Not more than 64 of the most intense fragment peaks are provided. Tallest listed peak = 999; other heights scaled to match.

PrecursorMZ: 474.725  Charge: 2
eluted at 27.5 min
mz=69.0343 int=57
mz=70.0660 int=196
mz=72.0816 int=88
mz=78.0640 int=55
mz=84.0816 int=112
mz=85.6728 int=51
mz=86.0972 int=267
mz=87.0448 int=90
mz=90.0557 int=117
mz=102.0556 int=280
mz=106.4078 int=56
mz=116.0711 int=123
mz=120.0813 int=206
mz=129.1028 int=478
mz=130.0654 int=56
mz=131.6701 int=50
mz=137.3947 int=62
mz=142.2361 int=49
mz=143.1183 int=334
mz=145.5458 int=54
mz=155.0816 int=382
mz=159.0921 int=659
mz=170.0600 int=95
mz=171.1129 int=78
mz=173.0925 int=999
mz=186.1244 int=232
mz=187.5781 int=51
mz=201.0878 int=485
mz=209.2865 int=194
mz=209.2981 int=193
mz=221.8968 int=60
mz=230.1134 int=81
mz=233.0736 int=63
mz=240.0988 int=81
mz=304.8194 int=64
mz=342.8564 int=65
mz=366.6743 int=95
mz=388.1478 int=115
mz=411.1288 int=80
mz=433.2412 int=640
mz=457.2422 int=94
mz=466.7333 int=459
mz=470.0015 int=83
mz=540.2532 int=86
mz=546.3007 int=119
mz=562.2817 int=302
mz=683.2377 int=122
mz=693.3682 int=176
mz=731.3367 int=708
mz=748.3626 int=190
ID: AEWEGKGTA [firm, 98%]
Cleavages seen: 4 of 8 | Stretches of unproven order: A1-E2, G5-T8
Fragment matches:
90.0557 y1
433.2412 y5
562.2817 y6
748.3626 y7
201.0878 b2
230.1134 y3-H2O
731.3367 y7-NH3
173.0925 a2
186.1244 internal GK
84.0816 K-NH3 immonium
102.0556 E immonium
159.0921 W immonium

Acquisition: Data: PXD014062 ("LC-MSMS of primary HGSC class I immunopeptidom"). The sample comes from Homo sapiens. Experimental condition: material: ovarian tumor tissue; clinical group: high-grade serous ovarian carcinoma; extract: MHC class I immunoprecipitated peptides (W6/32). Keep in mind that nobody digested this sample with a protease before measuring it. The instrument was Q Exactive HF.